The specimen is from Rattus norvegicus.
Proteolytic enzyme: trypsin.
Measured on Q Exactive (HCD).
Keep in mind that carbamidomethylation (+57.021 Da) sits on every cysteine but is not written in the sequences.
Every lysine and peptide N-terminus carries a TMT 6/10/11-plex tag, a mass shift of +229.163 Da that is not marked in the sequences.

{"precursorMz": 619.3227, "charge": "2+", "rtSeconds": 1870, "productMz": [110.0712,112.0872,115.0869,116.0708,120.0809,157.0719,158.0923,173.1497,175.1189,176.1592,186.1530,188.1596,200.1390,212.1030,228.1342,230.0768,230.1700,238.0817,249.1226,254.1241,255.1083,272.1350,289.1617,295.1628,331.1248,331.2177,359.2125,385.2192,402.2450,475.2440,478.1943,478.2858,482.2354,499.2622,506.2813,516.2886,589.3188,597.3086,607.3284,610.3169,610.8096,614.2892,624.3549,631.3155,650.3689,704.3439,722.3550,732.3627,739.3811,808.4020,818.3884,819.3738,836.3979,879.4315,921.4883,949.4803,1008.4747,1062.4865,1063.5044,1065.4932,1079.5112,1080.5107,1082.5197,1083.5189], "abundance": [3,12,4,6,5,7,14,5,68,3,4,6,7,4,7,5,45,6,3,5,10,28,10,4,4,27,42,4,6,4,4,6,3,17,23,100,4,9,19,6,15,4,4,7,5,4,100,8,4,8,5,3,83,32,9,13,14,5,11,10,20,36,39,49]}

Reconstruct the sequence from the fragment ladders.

A precursor at m/z 619.3227 with charge 2+ means a neutral mass of 1236.631 Da.

y series, C-terminal end first, starting from the mass of water plus a proton (19.018):
y1 175.1189: +156.1011 = R
y2 289.1617: +114.0428 = N
y3 402.2450: +113.0833 = L/I
y4 516.2886: +114.0436 = N
y5 631.3155: +115.0269 = D
y6 732.3627: +101.0472 = T
y7 879.4315: +147.0688 = F
Spacing between the final y ion and MH+: 358.21 = E with the terminal +229.16

The b series goes from the N-terminus, and its starting value is a proton (1.007):
b1 359.2125: +358.2052 = E with the terminal +229.16
b2 506.2813: +147.0688 = F
b3 607.3284: +101.0471 = T
b4 722.3550: +115.0266 = D
b5 836.3979: +114.0429 = N
b6 949.4803: +113.0824 = L/I
MH+ less water exceeds the last b ion by 270.15, corresponding to tentatively N + R, order unknown

This spectrum was matched to EFTDNINR, which has a computed mass of 1236.630 Da. These steps cannot tell L from I.

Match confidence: high
Interpreted peaks: {"y1": 175.1189, "y2": 289.1617, "y3": 402.2450, "y4": 516.2886, "y5": 631.3155, "y6": 732.3627, "y7": 879.4315, "b1": 359.2125, "b2": 506.2813, "b3": 607.3284, "b4": 722.3550, "b5": 836.3979, "b6": 949.4803, "y1-17": 158.0923, "y2-17": 272.1350, "y3-17": 385.2192, "y4-17": 499.2622, "y5-17": 614.2892, "b3-18": 589.3188, "b4-18": 704.3439, "b5-18": 818.3884, "b5-17": 819.3738, "a1": 331.2177, "a2": 478.2858, "a5": 808.4020, "a6": 921.4883, "precursor-18(2+)": 610.3169, "precursor-17(2+)": 610.8096, "int. NI-28": 200.1390, "int. NI": 228.1342, "int. DN": 230.0768, "int. FT": 249.1226, "int. TDN": 331.1248, "int. FTDN": 478.1943, "imm(R-17)": 112.0872, "imm(F)": 120.0809, "tag ion": 230.1700}